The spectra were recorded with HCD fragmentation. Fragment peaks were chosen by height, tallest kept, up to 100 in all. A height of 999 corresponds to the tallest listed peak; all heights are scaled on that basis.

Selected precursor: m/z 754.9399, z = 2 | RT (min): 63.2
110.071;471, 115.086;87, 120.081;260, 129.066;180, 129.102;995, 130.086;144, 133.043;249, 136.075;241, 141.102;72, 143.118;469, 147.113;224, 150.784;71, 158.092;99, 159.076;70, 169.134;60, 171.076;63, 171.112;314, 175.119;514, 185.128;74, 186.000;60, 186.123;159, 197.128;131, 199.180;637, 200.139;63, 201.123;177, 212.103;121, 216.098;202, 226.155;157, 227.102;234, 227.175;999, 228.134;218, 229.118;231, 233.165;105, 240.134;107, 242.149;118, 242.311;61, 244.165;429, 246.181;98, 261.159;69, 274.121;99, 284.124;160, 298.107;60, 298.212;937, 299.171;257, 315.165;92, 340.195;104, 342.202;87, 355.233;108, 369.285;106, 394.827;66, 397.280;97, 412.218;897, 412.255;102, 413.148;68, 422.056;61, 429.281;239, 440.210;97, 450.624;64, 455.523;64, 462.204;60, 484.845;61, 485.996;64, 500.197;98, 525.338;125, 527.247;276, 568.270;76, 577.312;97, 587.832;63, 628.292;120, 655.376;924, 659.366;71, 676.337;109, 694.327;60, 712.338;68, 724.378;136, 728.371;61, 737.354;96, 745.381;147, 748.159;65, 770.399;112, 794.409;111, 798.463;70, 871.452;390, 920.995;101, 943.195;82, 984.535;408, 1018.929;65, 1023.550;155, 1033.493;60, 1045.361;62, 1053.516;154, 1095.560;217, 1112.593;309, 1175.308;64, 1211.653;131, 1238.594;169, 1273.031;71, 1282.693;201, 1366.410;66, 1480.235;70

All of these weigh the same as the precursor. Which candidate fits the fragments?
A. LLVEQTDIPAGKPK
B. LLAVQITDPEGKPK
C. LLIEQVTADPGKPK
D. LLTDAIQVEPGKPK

The peptide is LLAVQITDPEGKPK (B). Matched b and y ion counts: 5 for A, 14 for B, 5 for C and 6 for D.

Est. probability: 0.99
Fragment ions:
y1-H2O 129.102
y1-NH3 130.086
y1 147.113
a2 199.180
y2-H2O 226.155
b2 227.175
y2 244.165
int PEG 284.124
b3 298.212
int AVQ 299.171
int EGK 315.165
y3-NH3 355.233
a4 369.285
b4 397.280
int PEGK 412.218
y4-NH3 412.255
y4 429.281
b5 525.338
y6 655.376
y7 770.399
y8 871.452
y9 984.535
y10-NH3 1095.560
y10 1112.593
y11 1211.653
y12 1282.693